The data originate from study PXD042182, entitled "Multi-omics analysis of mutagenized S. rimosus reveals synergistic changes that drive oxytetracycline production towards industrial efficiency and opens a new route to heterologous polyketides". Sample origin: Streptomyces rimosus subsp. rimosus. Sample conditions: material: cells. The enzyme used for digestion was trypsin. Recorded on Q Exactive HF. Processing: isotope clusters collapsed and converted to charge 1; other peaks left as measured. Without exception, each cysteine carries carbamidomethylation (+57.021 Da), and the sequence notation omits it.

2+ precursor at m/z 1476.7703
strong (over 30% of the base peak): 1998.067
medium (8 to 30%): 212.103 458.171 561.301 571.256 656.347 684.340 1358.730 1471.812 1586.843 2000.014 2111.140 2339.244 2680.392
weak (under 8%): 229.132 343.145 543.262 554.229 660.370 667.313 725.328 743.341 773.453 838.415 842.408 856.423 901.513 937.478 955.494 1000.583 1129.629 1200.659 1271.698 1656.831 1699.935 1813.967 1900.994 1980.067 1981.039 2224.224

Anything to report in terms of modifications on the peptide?
Negative.

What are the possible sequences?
{"TAVPNMDLLPSNIDLSAAEVQLVSEVAR": 0.99}

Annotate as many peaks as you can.
| m/z | ion |
|---|---|
| 212.103 | int(PN) |
| 229.132 | y2-NH3 |
| 343.145 | int(PNM) |
| 458.171 | int(PNMD) |
| 561.301 | y5 |
| 571.256 | int(PNMDL) |
| 660.370 | y6 |
| 684.340 | int(PNMDLL) |
| 773.453 | y7 |
| 842.408 | b8 |
| 901.513 | y8 |
| 937.478 | b9-H2O |
| 955.494 | b9 |
| 1000.583 | y9 |
| 1129.629 | y10 |
| 1200.659 | y11 |
| 1271.698 | y12 |
| 1358.730 | y13 |
| 1471.812 | y14 |
| 1586.843 | y15 |
| 1699.935 | y16 |
| 1813.967 | y17 |
| 1900.994 | y18 |
| 1981.039 | y19-NH3 |
| 1998.067 | y19 |
| 2111.140 | y20 |
| 2224.224 | y21 |
| 2339.244 | y22 |

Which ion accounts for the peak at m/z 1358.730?
m/z 1358.730 is y13: the last 13 residues (SAAEVQLVSEVAR), charge 1+.

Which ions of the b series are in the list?
b8 and b9.